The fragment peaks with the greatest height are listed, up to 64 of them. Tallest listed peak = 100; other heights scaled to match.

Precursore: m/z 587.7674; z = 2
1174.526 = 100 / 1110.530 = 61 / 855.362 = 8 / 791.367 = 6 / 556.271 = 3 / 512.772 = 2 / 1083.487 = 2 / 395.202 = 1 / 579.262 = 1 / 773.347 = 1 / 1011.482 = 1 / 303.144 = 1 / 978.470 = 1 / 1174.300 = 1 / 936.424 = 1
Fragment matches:
303.14: b2-NH3
395.20: y3
579.26: precursor-NH3²⁺
791.37: y7-CH4SO
855.36: y7
936.42: b8-CH4SO
1011.48: y8
1174.53: precursor
Shortlist:
1. YRPSM[Oxidation]EGYR: probable, 90%
Formula: C50H75N15O16S | Precursor mass error: -2.9 ppm | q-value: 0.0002 | Source protein: Catenin delta-1 (CTNND1, O60716)

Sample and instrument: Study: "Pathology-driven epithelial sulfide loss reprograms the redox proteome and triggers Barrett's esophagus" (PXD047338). Material from Homo sapiens was analysed. Conditions of this sample: material: esophageal biopsy. Digestion: trypsin. Data acquired on timsTOF Pro 2.